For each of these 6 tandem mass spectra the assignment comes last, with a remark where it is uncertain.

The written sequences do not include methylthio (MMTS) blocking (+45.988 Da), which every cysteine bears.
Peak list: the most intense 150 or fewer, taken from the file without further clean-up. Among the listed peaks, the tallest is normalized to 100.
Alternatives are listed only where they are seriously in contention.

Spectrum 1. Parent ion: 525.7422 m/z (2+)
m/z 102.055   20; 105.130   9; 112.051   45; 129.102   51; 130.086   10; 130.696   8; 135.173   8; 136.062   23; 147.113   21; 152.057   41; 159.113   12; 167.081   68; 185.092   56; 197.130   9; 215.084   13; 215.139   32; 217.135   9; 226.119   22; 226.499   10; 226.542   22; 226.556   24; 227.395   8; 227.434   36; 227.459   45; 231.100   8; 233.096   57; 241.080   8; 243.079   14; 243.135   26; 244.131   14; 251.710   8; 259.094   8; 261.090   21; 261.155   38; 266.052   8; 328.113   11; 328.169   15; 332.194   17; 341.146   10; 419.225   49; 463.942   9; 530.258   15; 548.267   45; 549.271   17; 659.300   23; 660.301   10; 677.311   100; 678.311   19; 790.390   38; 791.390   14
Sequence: EMIEESANK
Posterior probability: 99%
Mods: none
Elemental formula: C42H71N11O18S
Protein's organism: Homo sapiens
Stretches of unproven order: E1-M2
Peak assignments: a1+ at 102.06, y1-H2O+ at 129.10, y1-NH3+ at 130.09, y1+ at 147.11, IE-CO internal at 215.14, a2+ at 233.10, EE-H2O internal at 241.08, b2-H2O+ at 243.08, IE internal at 243.14, y2-NH3+ at 244.13, EE internal at 259.09, b2+ at 261.09, y2+ at 261.16, y3+ at 332.19, y4+ at 419.23, y5-H2O+ at 530.26, y5+ at 548.27, y5+ isotope at 549.27, y6-H2O+ at 659.30, y6-H2O+ isotope at 660.30, y6+ at 677.31, y6+ isotope at 678.31, y7+ at 790.39, y7+ isotope at 791.39

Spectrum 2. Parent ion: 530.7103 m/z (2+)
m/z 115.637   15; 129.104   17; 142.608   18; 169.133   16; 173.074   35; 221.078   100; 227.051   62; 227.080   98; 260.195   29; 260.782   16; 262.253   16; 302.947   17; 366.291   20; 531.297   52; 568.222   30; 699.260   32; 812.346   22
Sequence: CVIMCQGSK
Posterior probability: 90%
Mods: only the fixed ones
Elemental formula: C40H73N11O12S5
Protein's organism: Homo sapiens
Stretches of unproven order: C1-V2, C5-K9
Peak assignments: y1-H2O+ at 129.10, a2+ at 221.08, y5+ at 568.22, y6+ at 699.26, y7+ at 812.35

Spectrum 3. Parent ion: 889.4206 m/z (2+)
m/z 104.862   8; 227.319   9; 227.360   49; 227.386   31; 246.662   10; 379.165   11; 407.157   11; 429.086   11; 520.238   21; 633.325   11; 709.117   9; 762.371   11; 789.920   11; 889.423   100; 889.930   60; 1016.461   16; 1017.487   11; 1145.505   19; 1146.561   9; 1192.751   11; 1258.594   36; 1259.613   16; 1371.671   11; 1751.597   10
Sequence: QYDIIKDNDSNNNPK
Posterior probability: 60%
Peak assignments: a3+ at 379.17, b3+ at 407.16, b4+ at 520.24, b5+ at 633.33, y10+ at 1145.51, y11+ at 1258.59, y12+ at 1371.67

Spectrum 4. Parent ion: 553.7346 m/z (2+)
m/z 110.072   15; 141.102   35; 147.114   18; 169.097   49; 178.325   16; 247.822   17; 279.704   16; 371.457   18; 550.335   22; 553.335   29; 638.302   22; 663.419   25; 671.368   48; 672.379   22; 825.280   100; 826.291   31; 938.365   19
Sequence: APLPCPTCGR
Posterior probability: 60%
Peak assignments: a2+ at 141.10, b2+ at 169.10, y7+ at 825.28, y8+ at 938.37

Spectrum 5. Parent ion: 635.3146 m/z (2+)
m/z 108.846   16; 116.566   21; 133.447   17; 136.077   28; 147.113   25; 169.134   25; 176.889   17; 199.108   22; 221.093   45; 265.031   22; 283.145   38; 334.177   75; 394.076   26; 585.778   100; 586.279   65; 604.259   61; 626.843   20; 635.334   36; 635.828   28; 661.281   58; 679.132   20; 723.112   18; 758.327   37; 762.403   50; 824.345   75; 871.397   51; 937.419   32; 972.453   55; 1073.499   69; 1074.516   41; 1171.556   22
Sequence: VPTTLAEYCVK
Posterior probability: 99%
Mods: only the fixed ones
Elemental formula: C56H92N12O17S2
Protein's organism: Homo sapiens
Stretches of unproven order: A6-V10
Peak assignments: imm. Y at 136.08, y1+ at 147.11, a2+ at 169.13, y10++ at 585.78, y10++ isotope at 586.28, y6+ at 758.33, y7+ at 871.40, y8+ at 972.45, y9+ at 1073.50

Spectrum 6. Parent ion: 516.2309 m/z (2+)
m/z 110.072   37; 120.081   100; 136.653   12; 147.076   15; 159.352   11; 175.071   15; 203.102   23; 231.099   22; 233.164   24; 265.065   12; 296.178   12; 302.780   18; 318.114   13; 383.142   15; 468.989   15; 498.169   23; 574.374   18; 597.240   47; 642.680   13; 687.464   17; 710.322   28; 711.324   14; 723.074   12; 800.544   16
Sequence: SSFLVDCSK
Posterior probability: 99%
Mods: only the fixed ones
Elemental formula: C43H70N10O15S2
Protein's organism: Homo sapiens
Stretches of unproven order: C7-K9
Peak assignments: imm. F at 120.08, a2+ at 147.08, b2+ at 175.07, y3+ at 383.14, y4+ at 498.17, y5+ at 597.24, y6+ at 710.32, y6+ isotope at 711.32

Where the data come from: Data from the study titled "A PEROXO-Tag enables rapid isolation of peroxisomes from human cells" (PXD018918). The biological source of the sample is Homo sapiens. The study introduces a peroxisome-targeted 3XHA epitope tag (PEROXO-Tag) and an anti-HA immunoprecipitation workflow for rapid isolation of peroxisomes from HEK293T cells, characterised by proteomics. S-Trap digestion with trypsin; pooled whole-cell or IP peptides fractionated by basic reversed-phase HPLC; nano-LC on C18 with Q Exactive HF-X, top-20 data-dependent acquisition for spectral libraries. Recorded for this sample: strain: HEK293T; material: whole-cell lysate; extract: none (whole-cell digest); pool: Control-PEROXO and HA-PEROXO cells combined, high pH fractionated. The proteins had been digested by trypsin. Spectra were acquired on Q Exactive HF-X.